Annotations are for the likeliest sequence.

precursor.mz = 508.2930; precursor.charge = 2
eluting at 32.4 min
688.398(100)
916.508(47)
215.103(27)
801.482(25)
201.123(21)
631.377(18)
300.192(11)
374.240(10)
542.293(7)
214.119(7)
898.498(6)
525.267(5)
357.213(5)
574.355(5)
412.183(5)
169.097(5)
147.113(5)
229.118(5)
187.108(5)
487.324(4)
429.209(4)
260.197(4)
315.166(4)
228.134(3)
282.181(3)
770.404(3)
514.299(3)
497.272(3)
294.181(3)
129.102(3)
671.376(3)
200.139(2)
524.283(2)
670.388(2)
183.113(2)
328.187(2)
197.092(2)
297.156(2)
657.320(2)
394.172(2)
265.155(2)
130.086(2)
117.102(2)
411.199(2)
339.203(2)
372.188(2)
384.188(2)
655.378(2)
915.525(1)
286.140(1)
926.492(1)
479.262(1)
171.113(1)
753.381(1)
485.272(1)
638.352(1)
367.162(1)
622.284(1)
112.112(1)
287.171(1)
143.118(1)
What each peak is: [(688.398, "y7"), (916.508, "y9"), (215.103, "b2"), (801.482, "y8"), (201.123, "internal SL"), (631.377, "y6"), (300.192, "a3"), (374.240, "y3"), (898.498, "y9-H2O"), (357.213, "y3-NH3"), (574.355, "y5"), (147.113, "y1"), (229.118, "internal N(deam)L"), (187.108, "a2"), (487.324, "y4"), (260.197, "y2"), (315.166, "internal SLN"), (228.134, "internal LN"), (129.102, "y1-H2O"), (671.376, "y7-NH3"), (200.139, "internal LN-CO"), (670.388, "y7-H2O"), (183.113, "internal SL-H2O"), (328.187, "b3"), (197.092, "b2-H2O"), (297.156, "internal SLN-H2O"), (130.086, "y1-NH3"), (372.188, "internal GSLN"), (286.140, "internal N(deam)LG"), (171.113, "internal LG"), (143.118, "internal LG-CO")]
Candidate: VN(deam)LGGSLNIK
Conf.: 0.98
Modifications: deamidation on N2; Precursor mass error: +0.5 ppm; Share of listed intensity explained: 81%; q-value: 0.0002

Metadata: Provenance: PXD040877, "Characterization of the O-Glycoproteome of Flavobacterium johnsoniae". Species of origin: Flavobacterium johnsoniae UW101. Conditions of this sample: strain: UW101; extract: SDS-PAGE gel bands, trypsin digest. Protease: trypsin. Spectrometer: Orbitrap Fusion Lumos.